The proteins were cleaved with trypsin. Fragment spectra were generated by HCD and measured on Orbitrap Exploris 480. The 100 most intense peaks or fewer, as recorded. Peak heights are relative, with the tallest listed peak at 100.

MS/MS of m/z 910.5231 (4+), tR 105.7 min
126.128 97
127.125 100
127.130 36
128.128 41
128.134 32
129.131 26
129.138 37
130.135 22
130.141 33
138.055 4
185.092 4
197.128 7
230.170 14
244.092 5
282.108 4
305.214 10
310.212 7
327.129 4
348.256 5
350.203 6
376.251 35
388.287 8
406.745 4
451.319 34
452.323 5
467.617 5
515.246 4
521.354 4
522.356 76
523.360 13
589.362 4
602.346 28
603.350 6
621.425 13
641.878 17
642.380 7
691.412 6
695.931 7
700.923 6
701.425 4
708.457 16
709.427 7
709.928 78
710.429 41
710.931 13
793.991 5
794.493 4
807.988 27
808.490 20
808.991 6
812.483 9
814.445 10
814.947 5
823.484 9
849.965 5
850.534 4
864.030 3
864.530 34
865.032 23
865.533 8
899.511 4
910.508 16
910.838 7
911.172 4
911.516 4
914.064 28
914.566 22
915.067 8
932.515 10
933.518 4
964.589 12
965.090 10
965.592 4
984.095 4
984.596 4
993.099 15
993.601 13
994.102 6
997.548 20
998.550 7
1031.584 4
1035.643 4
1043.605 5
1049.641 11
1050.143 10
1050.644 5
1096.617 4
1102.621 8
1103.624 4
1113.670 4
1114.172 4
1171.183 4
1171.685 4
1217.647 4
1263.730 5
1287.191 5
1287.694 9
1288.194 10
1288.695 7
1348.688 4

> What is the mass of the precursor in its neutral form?
The value is 3638.063 Da, the product of (m/z − 1.00728) and 4.

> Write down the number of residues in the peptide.
Length: 27 residues.

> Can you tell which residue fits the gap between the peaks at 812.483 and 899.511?
Taking the difference yields 87.028, in agreement with serine (S), residue mass 87.032.

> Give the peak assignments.
126.13 [tag reporter] | 127.13 [tag reporter] | 127.13 [tag reporter] | 128.13 [tag reporter] | 128.13 [tag reporter] | 129.13 [tag reporter] | 129.14 [tag reporter] | 130.14 [tag reporter] | 130.14 [tag reporter] | 197.13 [internal PV] | 244.09 [internal QD] | 305.21 [tag ion] | 310.21 [internal PVI] | 348.26 [a1] | 376.25 [b1] | 451.32 [y1] | 452.32 [y1 M+1] | 522.36 [y2] | 523.36 [y2 M+1] | 602.35 [b3] | 603.35 [b3 M+1] | 621.43 [y3] | 700.92 [b8-H2O 2+] | 701.43 [b8-H2O 2+ M+1] | 708.46 [y4] | 709.93 [b8 2+] | 710.43 [b8 2+ M+1] | 710.93 [b8 2+ M+2] | 807.99 [b10 2+] | 808.49 [b10 2+ M+1] | 808.99 [b10 2+ M+2] | 812.48 [b5] | 823.48 [y5] | 864.53 [b11 2+] | 865.03 [b11 2+ M+1] | 865.53 [b11 2+ M+2] | 899.51 [b6] | 914.06 [b12 2+] | 914.57 [internal PISSK(+304.21)P] | 964.59 [b13 2+] | 965.09 [b13 2+ M+1] | 965.59 [b13 2+ M+2] | 984.10 [b14-H2O 2+] | 984.60 [b14-H2O 2+ M+1] | 993.10 [b14 2+] | 993.60 [b14 2+ M+1] | 994.10 [b14 2+ M+2] | 997.55 [y7] | 998.55 [y7 M+1] | 1049.64 [b15 2+] | 1050.14 [b15 2+ M+1] | 1050.64 [b15 2+ M+2] | 1096.62 [y8] | 1113.67 [b16 2+] | 1114.17 [b16 2+ M+1] | 1171.18 [b17 2+] | 1171.69 [b17 2+ M+1]

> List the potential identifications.
(+304.21)-APEPISSK(+304.21)PVIVTGLQDTTVSSDSVAK(+304.21)
Posterior probability: 99%
Next best: none
Probable co-eluting peptide: (+304.21)-K(+304.21)TESIDVMDAVGSNIVVSTR, 3+, precursor 910.50. Ions: 932.52 [y9] | 1031.58 [y10] | 1102.62 [y11] | 1217.65 [y12] | 1348.69 [y13]